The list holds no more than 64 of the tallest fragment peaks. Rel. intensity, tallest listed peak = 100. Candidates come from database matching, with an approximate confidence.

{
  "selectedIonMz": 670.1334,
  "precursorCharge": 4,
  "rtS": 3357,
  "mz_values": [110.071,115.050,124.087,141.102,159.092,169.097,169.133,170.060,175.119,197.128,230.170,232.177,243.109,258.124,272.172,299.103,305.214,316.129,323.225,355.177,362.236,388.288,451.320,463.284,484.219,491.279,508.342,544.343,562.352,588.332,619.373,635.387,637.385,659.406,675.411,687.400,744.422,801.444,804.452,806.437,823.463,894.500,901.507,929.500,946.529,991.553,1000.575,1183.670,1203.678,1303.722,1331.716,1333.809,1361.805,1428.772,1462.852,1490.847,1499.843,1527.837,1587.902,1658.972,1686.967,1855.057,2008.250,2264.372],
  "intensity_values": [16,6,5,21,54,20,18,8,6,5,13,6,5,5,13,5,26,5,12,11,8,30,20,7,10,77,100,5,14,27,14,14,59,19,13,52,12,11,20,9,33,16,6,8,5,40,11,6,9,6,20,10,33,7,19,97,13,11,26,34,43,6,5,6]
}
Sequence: [+304.2071]-GEPVGGQK[+304.2071]EPVPAWEGK[+304.2071] [almost certain]
Monoisotopic mass: 2676.5057 Da
Precursor mass error: -0.4 ppm
Explained intensity: 80%
Cleavages seen: 16 of 16
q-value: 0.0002
Precursor neutral mass: 2676.504 Da
Residues whose order the peaks leave open: none
Peak annotations: 115.050 = GG internal; 141.102 = PA-CO internal; 159.092 = imm. W; 169.097 = PA internal; 169.133 = PV-CO internal; 197.128 = PV internal; 243.109 = GGQ internal; 258.124 = AW internal; 305.214 = cleaved tag; 316.129 = WE internal; 355.177 = PAW internal; 362.236 = b1; 451.320 = y1; 463.284 = a2; 484.219 = PAWE internal; 491.279 = b2; 508.342 = y2; 544.343 = K[+304.2071]E-H2O internal; 562.352 = K[+304.2071]E internal; 588.332 = b3; 619.373 = y3-H2O; 637.385 = y3; 659.406 = a4; 675.411 = GGQK[+304.2071] internal; 687.400 = b4; 744.422 = b5; 801.444 = b6; 806.437 = y4-NH3; 823.463 = y4; 894.500 = y5; 901.507 = a7; 929.500 = b7; 991.553 = y6; 1333.809 = a8; 1361.805 = b8; 1462.852 = a9; 1490.847 = b9; 1587.902 = b10; 1658.972 = a11; 1686.967 = b11; 1855.057 = b13

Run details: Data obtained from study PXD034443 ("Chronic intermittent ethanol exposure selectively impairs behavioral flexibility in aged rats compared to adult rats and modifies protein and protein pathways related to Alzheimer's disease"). Sample organism: Rattus norvegicus. The sample: material: hippocampus; time: aged (70 weeks old at start); tmt mix: ethanol gavage and water gavage rats; fraction: 1. Digested with trypsin. Note that the instrument was Q Exactive HF.